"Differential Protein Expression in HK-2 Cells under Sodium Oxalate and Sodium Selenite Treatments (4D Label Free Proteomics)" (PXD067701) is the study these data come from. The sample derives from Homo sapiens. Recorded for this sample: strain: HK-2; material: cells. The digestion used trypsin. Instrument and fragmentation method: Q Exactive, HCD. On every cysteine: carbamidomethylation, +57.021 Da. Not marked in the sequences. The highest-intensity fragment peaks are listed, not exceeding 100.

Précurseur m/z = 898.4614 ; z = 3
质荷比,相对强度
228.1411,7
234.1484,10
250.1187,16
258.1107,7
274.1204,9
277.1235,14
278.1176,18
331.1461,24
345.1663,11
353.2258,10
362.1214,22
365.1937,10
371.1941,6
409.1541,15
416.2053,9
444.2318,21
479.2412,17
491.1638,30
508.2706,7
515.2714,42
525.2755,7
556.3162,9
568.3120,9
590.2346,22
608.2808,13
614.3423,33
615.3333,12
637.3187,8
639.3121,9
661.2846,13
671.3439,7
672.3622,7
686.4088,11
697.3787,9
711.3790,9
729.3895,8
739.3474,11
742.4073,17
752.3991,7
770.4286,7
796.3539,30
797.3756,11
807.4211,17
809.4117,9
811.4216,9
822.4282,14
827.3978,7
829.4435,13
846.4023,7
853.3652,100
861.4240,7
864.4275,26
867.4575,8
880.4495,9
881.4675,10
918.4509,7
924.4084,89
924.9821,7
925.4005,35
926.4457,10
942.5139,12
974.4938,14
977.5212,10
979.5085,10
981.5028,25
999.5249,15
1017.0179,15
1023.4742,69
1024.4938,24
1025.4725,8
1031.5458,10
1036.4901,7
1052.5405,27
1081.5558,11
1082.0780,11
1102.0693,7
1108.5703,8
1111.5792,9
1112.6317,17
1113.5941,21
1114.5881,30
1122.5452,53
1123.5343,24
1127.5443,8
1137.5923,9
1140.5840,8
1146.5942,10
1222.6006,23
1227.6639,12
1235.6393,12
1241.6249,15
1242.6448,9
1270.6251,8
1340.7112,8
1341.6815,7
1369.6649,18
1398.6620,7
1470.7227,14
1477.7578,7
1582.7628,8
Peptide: AVCLAVQSIGIGDSSIVVAGGMENMSK [99%]
Modified residues: only the fixed ones | Calculated monoisotopic mass: 2692.3234 Da | Matched intensity: 39% | Cleavages seen: 18 of 26 | Protein: Acetyl-CoA acetyltransferase, cytosolic (ACAT2, Q9BWD1) | Position in protein: 98-124 | Species: Homo sapiens | Measured neutral mass: 2692.362 Da | Order not fixed by the main ion series: A1-C3, G10-I11, G12-S15, G21-M22, S26-K27
Fragment matches:
y2	234.15
b3	331.15
internal CLA	345.17
y3	365.19
b4	444.23
y4	479.24
b5	515.27
y5	608.28
b6	614.34
b7	742.41
y7	796.35
b8-H2O	811.42
b8	829.44
y8	853.37
y9	924.41
b9	942.51
y10	1023.47
y22-NH3++	1081.56
b11	1112.63
y11	1122.55
y12	1235.64